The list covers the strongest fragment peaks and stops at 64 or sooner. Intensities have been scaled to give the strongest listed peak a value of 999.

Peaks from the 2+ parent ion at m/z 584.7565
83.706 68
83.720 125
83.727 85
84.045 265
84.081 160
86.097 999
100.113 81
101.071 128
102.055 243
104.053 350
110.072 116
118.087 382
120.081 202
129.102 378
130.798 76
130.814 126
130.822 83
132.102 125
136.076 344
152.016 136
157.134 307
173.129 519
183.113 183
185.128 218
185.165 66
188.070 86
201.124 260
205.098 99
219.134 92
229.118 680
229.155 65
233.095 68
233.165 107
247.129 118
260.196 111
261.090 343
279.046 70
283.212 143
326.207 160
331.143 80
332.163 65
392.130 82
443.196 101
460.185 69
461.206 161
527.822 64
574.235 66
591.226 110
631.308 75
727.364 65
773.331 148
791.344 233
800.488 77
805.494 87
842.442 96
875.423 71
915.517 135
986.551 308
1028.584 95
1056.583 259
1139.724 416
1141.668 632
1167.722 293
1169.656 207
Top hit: SIMEMQAMEV (confident)
Mods: none | Formula: C47H81N11O17S3 | Theoretical neutral mass: 1167.4974 Da | Precursor error: +0.9 ppm | Intensity explained: 42% | Bonds covered: 6 of 9 | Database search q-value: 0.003 | Protein match: Endoplasmic reticulum membrane sensor NFE2L1 (NFE2L1, Q14494) | Location: 319-328 | Taxon: Homo sapiens | Neutral mass: 1167.498 Da | Stretches of unproven order: S1-I2, M5-A7
Identified fragments: {"84.045": "immonium E-18", "86.097": "immonium L/I", "101.071": "immonium Q", "102.055": "immonium E", "104.053": "immonium M", "118.087": "y1", "173.129": "a2", "183.113": "b2-18", "201.124": "b2", "229.118": "y2-18", "247.129": "y2", "331.143": "int. MQA", "332.163": "b3", "392.130": "int. MEM", "443.196": "b4-18", "460.185": "int. EMQA", "461.206": "b4", "574.235": "b5-18", "773.331": "b7-18", "791.344": "b7"}

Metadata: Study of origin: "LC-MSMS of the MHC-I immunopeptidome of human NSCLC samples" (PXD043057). Source organism: Homo sapiens. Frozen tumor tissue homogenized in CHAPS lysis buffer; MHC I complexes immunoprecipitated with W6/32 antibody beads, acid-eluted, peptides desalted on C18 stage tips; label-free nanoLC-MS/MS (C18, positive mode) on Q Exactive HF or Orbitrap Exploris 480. Conditions of this sample: material: lung tumor tissue; clinical group: non-small cell lung carcinoma; extract: MHC class I immunoprecipitation (W6/32), eluted peptides. Protease: none.